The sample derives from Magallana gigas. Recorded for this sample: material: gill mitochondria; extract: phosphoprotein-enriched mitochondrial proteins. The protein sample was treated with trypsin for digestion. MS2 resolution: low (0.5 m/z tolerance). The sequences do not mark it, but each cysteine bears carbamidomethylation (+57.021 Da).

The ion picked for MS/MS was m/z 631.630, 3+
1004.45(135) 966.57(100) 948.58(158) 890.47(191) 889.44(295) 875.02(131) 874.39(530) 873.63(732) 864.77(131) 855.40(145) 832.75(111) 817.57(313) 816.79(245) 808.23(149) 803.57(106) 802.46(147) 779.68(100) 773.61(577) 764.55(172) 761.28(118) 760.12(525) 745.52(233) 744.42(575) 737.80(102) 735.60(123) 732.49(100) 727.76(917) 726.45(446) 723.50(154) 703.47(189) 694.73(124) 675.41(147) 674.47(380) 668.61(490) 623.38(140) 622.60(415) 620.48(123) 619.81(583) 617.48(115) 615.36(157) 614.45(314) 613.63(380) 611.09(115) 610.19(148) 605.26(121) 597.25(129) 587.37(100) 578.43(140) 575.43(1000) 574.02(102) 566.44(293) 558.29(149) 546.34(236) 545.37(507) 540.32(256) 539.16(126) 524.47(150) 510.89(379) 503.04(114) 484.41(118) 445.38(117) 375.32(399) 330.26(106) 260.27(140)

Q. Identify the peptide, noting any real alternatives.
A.
  EMSPLWEM(+15.99)AQEGIDIK	0.99

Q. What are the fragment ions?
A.
* 260.27 = y2
* 375.32 = y3
* 445.38 = b4
* 510.89 = y9++ or b8++
* 540.32 = b5-H2O
* 545.37 = y5
* 558.29 = b5
* 575.43 = y10++
* 668.61 = y11++
* 674.47 = y6
* 675.41 = y6 13C
* 703.47 = b12++
* 726.45 = b6-H2O
* 744.42 = b6
* 745.52 = b6 13C
* 760.12 = b13++
* 773.61 = y13++
* 802.46 = y7
* 873.63 = y8

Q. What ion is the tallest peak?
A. m/z 575.43 corresponds to y10++, i.e. the last 10 residues (EMAQEGIDIK), charge 2+.

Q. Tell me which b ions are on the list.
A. b4, b5, b6, b12 and b13.

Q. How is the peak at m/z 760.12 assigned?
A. m/z 760.12 is due to b13++, that is, the first 13 residues (EMSPLWEMAQEGI), charge 2+.

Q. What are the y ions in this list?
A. y2, y3, y5, y6, y7, y8, y10, y11 and y13.